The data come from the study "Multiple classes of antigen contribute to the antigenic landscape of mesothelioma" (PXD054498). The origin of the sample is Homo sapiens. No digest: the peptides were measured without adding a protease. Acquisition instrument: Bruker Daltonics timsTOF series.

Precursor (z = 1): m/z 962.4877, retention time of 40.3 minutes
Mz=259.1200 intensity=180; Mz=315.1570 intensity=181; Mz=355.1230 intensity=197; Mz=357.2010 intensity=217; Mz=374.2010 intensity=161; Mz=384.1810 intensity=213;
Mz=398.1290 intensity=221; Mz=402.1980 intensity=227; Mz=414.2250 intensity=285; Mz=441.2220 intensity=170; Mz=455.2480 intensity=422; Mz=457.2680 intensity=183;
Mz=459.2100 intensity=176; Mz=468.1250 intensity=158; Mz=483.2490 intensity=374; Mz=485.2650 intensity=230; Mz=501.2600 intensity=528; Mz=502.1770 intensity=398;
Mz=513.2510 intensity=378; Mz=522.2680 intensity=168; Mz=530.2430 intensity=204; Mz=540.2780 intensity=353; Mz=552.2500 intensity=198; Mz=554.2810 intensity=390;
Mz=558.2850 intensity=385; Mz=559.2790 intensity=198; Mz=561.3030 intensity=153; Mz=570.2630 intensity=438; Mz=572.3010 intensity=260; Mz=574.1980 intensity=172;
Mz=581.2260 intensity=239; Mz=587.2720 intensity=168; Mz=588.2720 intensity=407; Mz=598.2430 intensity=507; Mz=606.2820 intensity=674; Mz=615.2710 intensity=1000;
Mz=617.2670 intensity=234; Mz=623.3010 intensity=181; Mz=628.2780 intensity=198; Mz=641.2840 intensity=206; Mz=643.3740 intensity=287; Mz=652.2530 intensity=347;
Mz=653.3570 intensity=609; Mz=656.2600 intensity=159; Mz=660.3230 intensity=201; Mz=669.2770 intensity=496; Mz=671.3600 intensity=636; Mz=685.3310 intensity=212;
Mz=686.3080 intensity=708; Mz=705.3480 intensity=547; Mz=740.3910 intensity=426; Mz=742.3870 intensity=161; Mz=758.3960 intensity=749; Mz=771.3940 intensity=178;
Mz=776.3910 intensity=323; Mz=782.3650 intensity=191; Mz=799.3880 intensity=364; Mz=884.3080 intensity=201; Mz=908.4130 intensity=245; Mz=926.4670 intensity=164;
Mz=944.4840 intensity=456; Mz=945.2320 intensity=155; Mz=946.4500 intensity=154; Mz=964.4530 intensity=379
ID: SVAVGSGLSW 0.99
Mods: none
Elemental formula: C43H67N11O14
Share of listed intensity explained: 38%
Protein: Nucleoporin Nup37 (NUP37, Q8NFH4)
Protein's organism: Homo sapiens
Neutral mass: 961.480 Da
Order not shown by the fragments: S1-V2
Ion assignments:
  758.3960 b9
  606.2820 y6
  671.3600 b8
  653.3570 b8-H2O
  705.3480 y7
  501.2600 b6
  944.4840 precursor-H2O
  740.3910 b9-H2O
  588.2720 y6-H2O
  558.2850 b7
  483.2490 b6-H2O
  540.2780 b7-H2O
  776.3910 y8
  643.3740 a8
  414.2250 b5
  357.2010 b4
  559.2790 b7+i
  315.1570 AVGS internal